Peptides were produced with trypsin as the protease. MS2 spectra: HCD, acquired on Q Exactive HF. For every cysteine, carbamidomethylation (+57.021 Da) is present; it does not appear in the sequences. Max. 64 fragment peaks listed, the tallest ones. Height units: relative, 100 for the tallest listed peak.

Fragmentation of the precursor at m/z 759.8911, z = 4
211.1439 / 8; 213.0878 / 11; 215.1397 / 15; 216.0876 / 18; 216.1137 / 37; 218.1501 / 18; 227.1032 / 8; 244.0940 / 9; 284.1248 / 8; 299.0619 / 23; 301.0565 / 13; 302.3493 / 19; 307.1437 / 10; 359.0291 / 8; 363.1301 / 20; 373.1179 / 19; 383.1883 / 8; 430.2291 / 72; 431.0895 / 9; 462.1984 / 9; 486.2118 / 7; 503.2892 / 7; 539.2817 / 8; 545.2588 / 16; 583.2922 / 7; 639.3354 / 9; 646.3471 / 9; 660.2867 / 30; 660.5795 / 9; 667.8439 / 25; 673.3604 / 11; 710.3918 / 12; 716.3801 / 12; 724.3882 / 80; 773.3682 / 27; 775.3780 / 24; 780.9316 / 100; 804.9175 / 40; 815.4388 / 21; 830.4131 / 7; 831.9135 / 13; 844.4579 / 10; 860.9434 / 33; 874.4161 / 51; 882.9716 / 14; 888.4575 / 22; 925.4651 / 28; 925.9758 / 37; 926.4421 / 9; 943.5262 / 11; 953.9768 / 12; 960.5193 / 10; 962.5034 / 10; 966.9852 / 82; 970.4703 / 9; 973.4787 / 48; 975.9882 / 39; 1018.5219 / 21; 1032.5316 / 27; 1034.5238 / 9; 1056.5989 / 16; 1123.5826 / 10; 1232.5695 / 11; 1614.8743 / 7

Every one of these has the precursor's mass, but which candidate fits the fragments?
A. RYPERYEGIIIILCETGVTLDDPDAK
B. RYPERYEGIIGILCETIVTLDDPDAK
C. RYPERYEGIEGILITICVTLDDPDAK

B, that is, RYPERYEGIIGILCETIVTLDDPDAK. Compare the matched b and y ions: 9 for A, 15 for B and 8 for C.

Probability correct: 99%
Explained peaks:
213.0878	int(DP)
215.1397	int(TI)
218.1501	y2
227.1032	int(PE)
284.1248	int(PDA)
430.2291	y4
545.2588	y5
639.3354	b10²⁺
660.2867	y6
667.8439	b11²⁺
724.3882	b12²⁺
773.3682	y7
780.9316	b13²⁺
860.9434	b14²⁺
874.4161	y8
925.4651	b15²⁺
966.9852	b16-H2O²⁺
973.4787	y9
975.9882	b16²⁺
1032.5316	b17²⁺
1123.5826	b19-H2O²⁺